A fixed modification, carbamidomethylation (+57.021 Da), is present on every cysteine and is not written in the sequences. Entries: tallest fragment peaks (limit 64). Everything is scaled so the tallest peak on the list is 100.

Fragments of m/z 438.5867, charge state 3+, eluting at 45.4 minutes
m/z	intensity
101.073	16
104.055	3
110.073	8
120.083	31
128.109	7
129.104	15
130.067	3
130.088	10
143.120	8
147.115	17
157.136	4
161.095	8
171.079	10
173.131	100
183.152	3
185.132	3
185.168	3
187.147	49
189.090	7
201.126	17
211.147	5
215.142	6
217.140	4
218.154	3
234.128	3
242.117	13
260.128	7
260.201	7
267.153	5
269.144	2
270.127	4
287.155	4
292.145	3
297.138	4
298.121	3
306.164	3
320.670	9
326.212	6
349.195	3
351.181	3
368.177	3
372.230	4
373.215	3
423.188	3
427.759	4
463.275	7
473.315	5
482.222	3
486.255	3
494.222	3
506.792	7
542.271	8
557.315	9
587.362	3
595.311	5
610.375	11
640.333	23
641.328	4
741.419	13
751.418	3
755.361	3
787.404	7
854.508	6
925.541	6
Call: TVTSALMHNVLK (confidence 99%)
Modified residues: none | Elemental formula: C57H100N16O17S | Monoisotopic mass: 1312.7173 Da | Share of listed intensity explained: 54% | Cleavages seen: 9 of 11 | Source protein: Lipid II isoglutaminyl synthase (glutamine-hydrolyzing) subunit MurT (murT, A0A1D2LSK5) | Residues: 61-72 | Measured neutral mass: 1312.738 Da
Identified fragments:
* 104.055 = imm. M
* 110.073 = imm. H
* 129.104 = y1-H2O
* 130.088 = y1-NH3
* 147.115 = y1
* 157.136 = internal-AL-CO
* 161.095 = internal-TS-CO
* 171.079 = internal-TS-H2O
* 173.131 = a2
* 185.132 = internal-AL
* 189.090 = internal-TS
* 201.126 = b2
* 242.117 = internal-TSA-H2O
* 260.128 = internal-TSA
* 260.201 = y2
* 351.181 = internal-HNV
* 373.215 = internal-TSAL
* 427.759 = y7^2
* 463.275 = y8^2
* 473.315 = y4
* 482.222 = internal-MHNV
* 506.792 = y9^2
* 557.315 = y10^2
* 610.375 = y5
* 741.419 = y6
* 854.508 = y7
* 925.541 = y8
Apparently also in the isolation window: TIQWFPGHMAK (3+, m/z 439.23): b2 215.142, y2 218.154, y3 349.195, y4 486.255, y6 640.333, y7 787.404

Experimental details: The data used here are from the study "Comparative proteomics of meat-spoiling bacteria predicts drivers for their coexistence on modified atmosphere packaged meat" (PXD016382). The sample: material: bacterial cells; medium: meat simulation medium; time: exponential growth phase. Proteins were proteolysed with trypsin. The spectra come from Q Exactive HF-X, and fragmentation was by HCD.